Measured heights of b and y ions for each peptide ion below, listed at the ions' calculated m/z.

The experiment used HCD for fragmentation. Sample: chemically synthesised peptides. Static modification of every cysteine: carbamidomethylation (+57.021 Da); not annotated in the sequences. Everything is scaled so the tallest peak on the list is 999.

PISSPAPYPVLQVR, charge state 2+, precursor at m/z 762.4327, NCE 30
175.119   37 [y1+]
211.144   375 [b2+]
274.187   21 [y2+]
298.176   222 [b3+]
385.208   228 [b4+]
402.246   25 [y3+]
437.761   6 [y7++]
482.261   36 [b5+]
486.287   167 [y8++]
515.330   35 [y4+]
521.806   25 [y9++]
553.298   93 [b6+]
570.332   131 [y10++]
613.848   62 [y11++]
650.351   6 [b7+]
657.364   12 [y12++]
711.451   296 [y6+]
813.414   28 [b8+]
874.515   49 [y7+]
971.567   848 [y8+]
1009.535   11 [b10+]
1042.604   161 [y9+]
1122.619   19 [b11+]
1139.657   999 [y10+]
1226.689   188 [y11+]
1313.721   599 [y12+]
1426.805   27 [y13+]

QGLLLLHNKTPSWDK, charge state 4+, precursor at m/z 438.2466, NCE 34
147.113   589 [y1+]
262.140   318 [y2+]
299.171   51 [b3+]
316.656   425 [y5++]
371.521   62 [y9+++]
409.216   48 [y10+++]
448.219   328 [y3+]
484.605   63 [y12+++]
535.251   417 [y4+]
556.778   656 [y9++]
608.364   49 [b11++]
613.320   274 [y10++]
632.304   999 [y5+]
669.862   172 [y11++]
726.404   129 [y12++]
733.352   210 [y6+]
861.446   96 [y7+]
975.489   193 [y8+]

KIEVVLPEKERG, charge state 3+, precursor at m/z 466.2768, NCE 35
181.095   1 [y3++]
232.140   76 [y2+]
242.186   45 [b2+]
245.143   30 [y4++]
285.186   3 [b5++]
309.664   10 [y5++]
341.729   1 [b6++]
358.190   999 [y6++]
361.183   97 [y3+]
371.229   39 [b3+]
414.732   121 [y7++]
464.267   30 [y8++]
470.297   144 [b4+]
489.278   219 [y4+]
513.801   39 [y9++]
569.366   182 [b5+]
578.322   82 [y10++]
618.321   160 [y5+]
634.864   45 [y11++]
682.450   50 [b6+]
715.373   685 [y6+]
828.457   89 [y7+]
908.545   1 [b8+]
927.526   23 [y8+]